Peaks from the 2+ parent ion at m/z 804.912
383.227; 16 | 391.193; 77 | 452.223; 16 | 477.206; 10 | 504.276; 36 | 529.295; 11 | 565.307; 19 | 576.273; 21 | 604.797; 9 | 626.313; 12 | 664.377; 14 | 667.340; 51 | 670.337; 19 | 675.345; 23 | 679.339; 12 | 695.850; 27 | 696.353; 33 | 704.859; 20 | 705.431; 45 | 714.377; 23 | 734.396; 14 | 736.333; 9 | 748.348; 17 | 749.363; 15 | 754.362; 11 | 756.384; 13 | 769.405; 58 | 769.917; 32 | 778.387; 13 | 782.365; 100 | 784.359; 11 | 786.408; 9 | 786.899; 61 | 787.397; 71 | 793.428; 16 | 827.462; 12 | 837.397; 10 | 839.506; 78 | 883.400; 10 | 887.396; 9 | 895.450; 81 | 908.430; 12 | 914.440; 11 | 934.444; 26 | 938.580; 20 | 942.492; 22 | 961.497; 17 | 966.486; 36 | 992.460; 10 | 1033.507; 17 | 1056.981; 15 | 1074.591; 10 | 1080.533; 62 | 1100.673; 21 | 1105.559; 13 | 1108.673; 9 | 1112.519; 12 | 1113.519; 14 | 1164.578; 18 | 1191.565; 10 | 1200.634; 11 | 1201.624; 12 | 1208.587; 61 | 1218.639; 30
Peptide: ISTVQNAIDYISER [99%]
Elemental formula: C69H113N19O25; Monoisotopic mass: 1607.8155 Da; Backbone bonds with an ion: 9 of 13; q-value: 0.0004; Measured neutral mass: 1607.809 Da; Order not shown by the fragments: I1-S2, T3-V4, S12-R14
Fragment assignments:
ion	m/z
b4-H2O	383.227
y3	391.193
y4	504.276
b5	529.295
y10^2	604.797
b6-NH3	626.313
y5	667.340
y12-H2O^2	695.850
y12-H2O^2 iso1	696.353
y12^2	704.859
b7	714.377
y6	782.365
b8	827.462
y7	895.450
b9	942.492
y8	966.486
y9	1080.533
b10	1105.559
y10-NH3	1191.565
b11-H2O	1200.634
y10	1208.587
b11	1218.639

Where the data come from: Peptides were produced with trypsin as the protease. Peptides were fragmented with CID and the spectra were recorded on LTQ Orbitrap Velos.